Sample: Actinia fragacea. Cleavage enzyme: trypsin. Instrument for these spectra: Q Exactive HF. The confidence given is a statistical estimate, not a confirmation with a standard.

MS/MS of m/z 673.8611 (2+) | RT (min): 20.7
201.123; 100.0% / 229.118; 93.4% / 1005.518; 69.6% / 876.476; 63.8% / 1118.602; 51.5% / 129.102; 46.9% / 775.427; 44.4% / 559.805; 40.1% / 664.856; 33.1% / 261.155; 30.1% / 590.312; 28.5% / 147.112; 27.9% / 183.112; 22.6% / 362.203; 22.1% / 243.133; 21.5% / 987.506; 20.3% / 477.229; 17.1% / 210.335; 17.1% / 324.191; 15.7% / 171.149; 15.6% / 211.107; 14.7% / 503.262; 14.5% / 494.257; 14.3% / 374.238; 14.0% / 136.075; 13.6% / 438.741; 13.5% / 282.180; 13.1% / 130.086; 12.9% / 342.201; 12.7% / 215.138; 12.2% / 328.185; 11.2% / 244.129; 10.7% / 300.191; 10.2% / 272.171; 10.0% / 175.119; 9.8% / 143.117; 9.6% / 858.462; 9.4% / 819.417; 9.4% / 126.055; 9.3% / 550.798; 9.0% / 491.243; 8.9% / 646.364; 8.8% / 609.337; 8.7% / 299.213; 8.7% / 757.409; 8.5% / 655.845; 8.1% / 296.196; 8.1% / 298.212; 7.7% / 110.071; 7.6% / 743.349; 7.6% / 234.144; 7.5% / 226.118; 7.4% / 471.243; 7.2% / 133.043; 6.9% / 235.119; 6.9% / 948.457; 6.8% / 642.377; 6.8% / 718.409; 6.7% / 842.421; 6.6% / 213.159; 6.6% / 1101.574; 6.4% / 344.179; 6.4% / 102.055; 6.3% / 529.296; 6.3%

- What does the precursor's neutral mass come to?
  1345.708 Da, obtained as 2 × (m/z − 1.00728).

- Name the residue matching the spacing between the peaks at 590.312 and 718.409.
  The spacing of 128.097 matches lysine (K), whose residue mass is 128.095.

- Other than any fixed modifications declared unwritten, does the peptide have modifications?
  No modification to report.

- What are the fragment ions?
  y1 +K 147.11
y2 +N 261.16
y3 +T 362.20
y4 +D 477.23
y5 +L 590.31
y6 +K 718.41
y7 +G 775.43
y8 +T 876.48
y8²⁺ 438.74
y9 +E 1005.52
y9²⁺ 503.26
y10 +I 1118.60
y10²⁺ 559.81
y11²⁺ +V 609.34
b2 +EV 229.12
b3 +I 342.20
b4 +E 471.24
b7 +TGK 757.41
y1-H2O 129.10
y1-NH3 130.09
y2-NH3 244.13
y8-H2O 858.46
y9-H2O 987.51
y9-H2O²⁺ 494.26
y10-NH3 1101.57
y10-H2O²⁺ 550.80
b2-H2O 211.11
b3-H2O 324.19
a1 102.06
a2 201.12
parent-H2O²⁺ 664.86
VI internal 213.16
IE-CO internal 215.14
IE internal 243.13
IET internal 344.18

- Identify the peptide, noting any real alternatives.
  1. EVIETGKLDTNK (99%)

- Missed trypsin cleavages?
  Missed sites: 1, after K7.

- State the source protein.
  Uncharacterized protein LOC116306924 isoform X3 (LOC116306924, A0A6P8J0F4, Actinia tenebrosa), residues 601 to 612.

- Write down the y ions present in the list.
  y1, y2, y3, y4, y5, y6, y7, y8, y9, y10 and y11.